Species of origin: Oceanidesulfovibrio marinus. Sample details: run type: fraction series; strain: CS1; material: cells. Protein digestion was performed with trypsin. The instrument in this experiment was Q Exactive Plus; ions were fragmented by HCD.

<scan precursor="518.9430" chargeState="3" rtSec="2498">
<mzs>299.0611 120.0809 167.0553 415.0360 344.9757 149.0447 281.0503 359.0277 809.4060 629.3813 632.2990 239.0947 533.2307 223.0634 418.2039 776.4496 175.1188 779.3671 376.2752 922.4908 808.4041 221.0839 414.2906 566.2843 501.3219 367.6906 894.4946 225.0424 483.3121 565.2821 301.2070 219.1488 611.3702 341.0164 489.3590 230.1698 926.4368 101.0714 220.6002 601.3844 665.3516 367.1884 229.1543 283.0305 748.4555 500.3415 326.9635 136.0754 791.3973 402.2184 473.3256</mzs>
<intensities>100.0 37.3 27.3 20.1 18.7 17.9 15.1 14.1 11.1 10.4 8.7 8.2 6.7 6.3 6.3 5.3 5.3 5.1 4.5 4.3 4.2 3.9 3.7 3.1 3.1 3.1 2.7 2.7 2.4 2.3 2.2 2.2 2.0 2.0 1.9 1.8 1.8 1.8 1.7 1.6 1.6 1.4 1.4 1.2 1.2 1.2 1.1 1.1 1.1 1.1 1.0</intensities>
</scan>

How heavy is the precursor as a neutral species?
Applying (m/z − 1.00728) × 3 yields 1553.807 Da.

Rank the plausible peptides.
  (+229.16)-AISQFFVDQDR [almost certain, 99%]

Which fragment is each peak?
120.0809: Imm-F; 629.3813: b4; 632.2990: y5; 533.2307: y4; 418.2039: y3; 776.4496: b5; 175.1188: y1; 779.3671: y6; 414.2906: b2; 501.3219: b3; 483.3121: b3-H2O; 301.2070: b1; 611.3702: b4-H2O; 230.1698: tag ion; 926.4368: y7; 101.0714: Imm-Q; 601.3844: a4; 748.4555: a5; 473.3256: a3